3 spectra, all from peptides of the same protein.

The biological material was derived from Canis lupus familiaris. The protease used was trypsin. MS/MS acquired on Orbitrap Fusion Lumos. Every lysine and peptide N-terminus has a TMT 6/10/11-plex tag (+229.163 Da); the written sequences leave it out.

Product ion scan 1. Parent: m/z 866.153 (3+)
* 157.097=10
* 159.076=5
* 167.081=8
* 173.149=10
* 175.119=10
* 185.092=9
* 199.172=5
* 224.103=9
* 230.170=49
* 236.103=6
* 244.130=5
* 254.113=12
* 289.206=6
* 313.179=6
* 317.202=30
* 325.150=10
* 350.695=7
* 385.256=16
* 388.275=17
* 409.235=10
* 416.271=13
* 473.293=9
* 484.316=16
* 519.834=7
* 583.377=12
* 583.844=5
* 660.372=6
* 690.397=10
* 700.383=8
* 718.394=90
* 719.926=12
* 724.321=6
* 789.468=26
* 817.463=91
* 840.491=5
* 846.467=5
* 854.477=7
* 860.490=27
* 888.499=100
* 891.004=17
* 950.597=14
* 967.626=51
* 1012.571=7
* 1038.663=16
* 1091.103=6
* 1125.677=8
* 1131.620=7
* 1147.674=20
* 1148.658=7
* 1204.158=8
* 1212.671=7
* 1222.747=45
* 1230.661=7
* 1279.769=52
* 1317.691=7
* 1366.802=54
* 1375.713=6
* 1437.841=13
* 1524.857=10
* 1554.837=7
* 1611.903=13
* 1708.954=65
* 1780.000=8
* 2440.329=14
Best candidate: SVGTSGVAPSSASGPSAPQKPLR
Confidence: very high, 99%
Not ruled out: none close
Fragment ions: 157.097 [int(VG)] | 159.076 [int(GT)] | 167.081 [int(PS-H2O)] | 175.119 [y1+] | 185.092 [int(PS)] | 230.170 [whole tag] | 244.130 [int(SGV)] | 289.206 [a1+] | 317.202 [b1+] | 385.256 [y3+] | 388.275 [a2+] | 416.271 [b2+] | 473.293 [b3+] | 484.316 [y6++] | 519.834 [y7++] | 583.377 [int(PQK)] | 690.397 [a6+] | 700.383 [b6-H2O+] | 718.394 [b6+] | 789.468 [a7+] | 817.463 [b7+] | 846.467 [y15-NH3++] | 888.499 [b8+] | 950.597 [y6-NH3+] | 967.626 [y6+] | 1038.663 [y7+] | 1091.103 [y21++] | 1131.620 [y22-H2O++] | 1222.747 [y9+] | 1230.661 [b12+] | 1279.769 [y10+] | 1317.691 [b13+] | 1366.802 [y11+] | 1437.841 [y12+] | 1611.903 [y14+] | 1708.954 [y15+] | 1780.000 [y16+]

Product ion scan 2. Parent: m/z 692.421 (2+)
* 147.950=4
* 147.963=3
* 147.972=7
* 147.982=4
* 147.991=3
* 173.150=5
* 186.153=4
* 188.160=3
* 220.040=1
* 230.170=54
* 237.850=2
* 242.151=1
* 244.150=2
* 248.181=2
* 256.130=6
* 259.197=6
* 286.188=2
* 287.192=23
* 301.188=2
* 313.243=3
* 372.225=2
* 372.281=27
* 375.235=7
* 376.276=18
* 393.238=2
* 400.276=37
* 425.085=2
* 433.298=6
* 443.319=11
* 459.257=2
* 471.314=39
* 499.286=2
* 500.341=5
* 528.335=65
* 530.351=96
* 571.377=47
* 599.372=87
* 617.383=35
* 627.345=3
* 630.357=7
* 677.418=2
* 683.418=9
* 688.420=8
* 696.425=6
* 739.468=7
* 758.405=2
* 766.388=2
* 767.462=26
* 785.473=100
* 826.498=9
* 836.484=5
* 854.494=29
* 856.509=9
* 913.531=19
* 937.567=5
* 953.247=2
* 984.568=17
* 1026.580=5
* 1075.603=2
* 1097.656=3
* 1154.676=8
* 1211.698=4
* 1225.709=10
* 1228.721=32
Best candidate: GLAGAPASPGK
Confidence: very high, 99%
Not ruled out: none close
Fragment ions: 230.170 [whole tag] | 242.151 [int(LAG)] | 256.130 [int(PAS)] | 259.197 [a1+] | 287.192 [b1+] | 372.281 [a2+] | 376.276 [y1+] | 393.238 [y6++] | 400.276 [b2+] | 433.298 [y2+] | 443.319 [a3+] | 471.314 [b3+] | 500.341 [a4+] | 528.335 [b4+] | 530.351 [y3+] | 571.377 [a5+] | 599.372 [b5+] | 617.383 [y4+] | 683.418 [parent-H2O++] | 688.420 [y5+] | 696.425 [b6+] | 739.468 [a7+] | 767.462 [b7+] | 785.473 [y6+] | 826.498 [a8+] | 836.484 [b8-H2O+] | 854.494 [b8+] | 856.509 [y7+] | 913.531 [y8+] | 984.568 [y9+] | 1097.656 [y10+]

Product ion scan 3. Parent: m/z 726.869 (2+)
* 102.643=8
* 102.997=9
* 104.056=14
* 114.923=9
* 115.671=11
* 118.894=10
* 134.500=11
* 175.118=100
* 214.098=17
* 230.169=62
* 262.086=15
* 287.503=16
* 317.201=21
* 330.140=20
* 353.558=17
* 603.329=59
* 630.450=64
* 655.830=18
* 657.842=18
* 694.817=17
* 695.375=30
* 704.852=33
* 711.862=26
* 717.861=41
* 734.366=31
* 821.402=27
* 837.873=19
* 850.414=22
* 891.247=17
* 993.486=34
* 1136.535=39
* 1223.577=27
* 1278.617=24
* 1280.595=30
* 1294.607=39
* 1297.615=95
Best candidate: SGTQMSTALGDR
Confidence: very high, 99%
Not ruled out: none close
Fragment ions: 175.118 [y1+] | 230.169 [whole tag] | 317.201 [b1+] | 330.140 [y3-NH3+] | 603.329 [b4+] | 717.861 [parent-H2O++] | 734.366 [b5+] | 821.402 [b6+] | 850.414 [y8+] | 993.486 [b8+] | 1136.535 [y11+] | 1278.617 [b11+]

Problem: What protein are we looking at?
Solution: KIAA1522 (NHSL3, A0A8C0TBS1).

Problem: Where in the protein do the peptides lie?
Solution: GLAGAPASPGK (640-650), SGTQMSTALGDR (689-700), SVGTSGVAPSSASGPSAPQKPLR (938-960).

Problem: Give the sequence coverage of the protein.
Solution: They cover 46 of 1141 residues (4%).